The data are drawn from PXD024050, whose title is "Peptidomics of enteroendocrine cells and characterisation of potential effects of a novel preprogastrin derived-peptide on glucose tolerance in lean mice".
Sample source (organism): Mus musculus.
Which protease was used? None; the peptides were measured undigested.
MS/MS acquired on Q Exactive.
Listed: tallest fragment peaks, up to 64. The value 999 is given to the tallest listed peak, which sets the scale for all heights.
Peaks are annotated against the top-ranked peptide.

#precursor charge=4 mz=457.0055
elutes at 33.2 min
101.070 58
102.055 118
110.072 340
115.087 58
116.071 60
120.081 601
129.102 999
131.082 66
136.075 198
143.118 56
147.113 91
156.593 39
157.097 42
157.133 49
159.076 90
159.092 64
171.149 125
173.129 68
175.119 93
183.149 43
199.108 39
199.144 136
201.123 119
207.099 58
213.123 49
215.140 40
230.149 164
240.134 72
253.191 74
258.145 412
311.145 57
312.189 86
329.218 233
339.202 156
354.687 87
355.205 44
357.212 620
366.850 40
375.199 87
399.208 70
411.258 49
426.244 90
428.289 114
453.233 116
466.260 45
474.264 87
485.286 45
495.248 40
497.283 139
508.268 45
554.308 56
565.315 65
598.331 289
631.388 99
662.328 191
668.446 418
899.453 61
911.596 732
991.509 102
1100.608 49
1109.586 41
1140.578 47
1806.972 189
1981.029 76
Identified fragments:
mz,ion
147.113,y1 +K
355.205,y3 +HA
426.244,y4 +A
497.283,y5 +A
598.331,y6 +T
230.149,b2 +TK
159.092,b3++ +S
508.268,b9++
129.102,y1-H2O
201.123,y2-NH3
213.123,b2-NH3
199.108,b4-NH3++
102.055,immonium E
110.072,immonium H
Call: TKSPEKWASLVTAAHAK [99%]
Theoretical neutral mass: 1823.9894 Da | Precursor mass error: +1.9 ppm | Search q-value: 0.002 | Protein: Unconventional myosin-VIIb (Myo7b, Q99MZ6) | Position in protein: 1360-1376 | Species: Mus musculus | Measured neutral mass: 1823.993 Da